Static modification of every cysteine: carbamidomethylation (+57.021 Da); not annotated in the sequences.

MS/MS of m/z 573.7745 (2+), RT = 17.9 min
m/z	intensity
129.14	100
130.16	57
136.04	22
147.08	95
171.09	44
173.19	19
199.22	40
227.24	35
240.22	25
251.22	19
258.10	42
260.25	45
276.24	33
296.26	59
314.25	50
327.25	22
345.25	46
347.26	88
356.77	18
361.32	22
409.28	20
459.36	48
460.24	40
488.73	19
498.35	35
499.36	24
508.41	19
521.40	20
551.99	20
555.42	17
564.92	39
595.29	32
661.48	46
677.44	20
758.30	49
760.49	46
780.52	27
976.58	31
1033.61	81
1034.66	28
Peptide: NDHLDYIEK
How sure: 0.99
Elemental formula: C50H75N13O18; Theoretical neutral mass: 1145.5353 Da; Mass error: -0.7 ppm; Explained intensity: 29%; Bonds covered: 6 of 8; Observed mass: 1145.534 Da
Fragment annotation:
y1-18 129.14
imm Y 136.04
y1 147.08
y2 276.24
y7^2 459.36
prec-18^2 564.92
b5 595.29
b6 758.30
y6 780.52

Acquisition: Material from Buchnera aphidicola str. APS (Acyrthosiphon pisum) was analysed. Proteolytic enzyme: trypsin. The measurements were made on Orbitrap Fusion. Fragment m/z values are accurate only to about 0.5.